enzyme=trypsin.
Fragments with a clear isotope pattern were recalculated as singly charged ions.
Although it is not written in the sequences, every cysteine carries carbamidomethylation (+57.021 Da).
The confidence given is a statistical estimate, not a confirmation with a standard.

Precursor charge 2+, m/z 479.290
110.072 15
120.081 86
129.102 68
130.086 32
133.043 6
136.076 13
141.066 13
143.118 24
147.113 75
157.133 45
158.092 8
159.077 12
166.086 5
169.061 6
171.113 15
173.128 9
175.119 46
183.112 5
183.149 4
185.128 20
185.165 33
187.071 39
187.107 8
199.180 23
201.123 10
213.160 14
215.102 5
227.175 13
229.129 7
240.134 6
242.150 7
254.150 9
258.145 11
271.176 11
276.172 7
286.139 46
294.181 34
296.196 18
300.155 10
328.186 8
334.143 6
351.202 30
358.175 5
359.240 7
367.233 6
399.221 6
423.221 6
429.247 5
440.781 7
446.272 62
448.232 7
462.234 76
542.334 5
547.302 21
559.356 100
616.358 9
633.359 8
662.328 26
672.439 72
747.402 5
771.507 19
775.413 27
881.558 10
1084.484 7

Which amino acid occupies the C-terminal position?
R, that is, arginine.

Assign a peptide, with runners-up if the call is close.
- ADVLLSALR - 99%

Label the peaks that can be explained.
158.092: y1-17
159.077: a2
169.061: b2-18
175.119: y1
187.071: b2
258.145: a3
271.176: y2-17
286.139: b3
328.186: DVL internal
359.240: y3
399.221: b4
429.247: y4-17
446.272: y4
542.334: y5-17
559.356: y5
672.439: y6
771.507: y7

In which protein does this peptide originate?
Rotatin (LOC118266764, A0A9R0E4F0, Spodoptera frugiperda), residues 756 to 764 (shared; other genes: 2).

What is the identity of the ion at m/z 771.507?
m/z 771.507 is assigned as y7, that is, the last 7 residues (VLLSALR), charge 1+.

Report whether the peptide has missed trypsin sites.
No missed cleavages.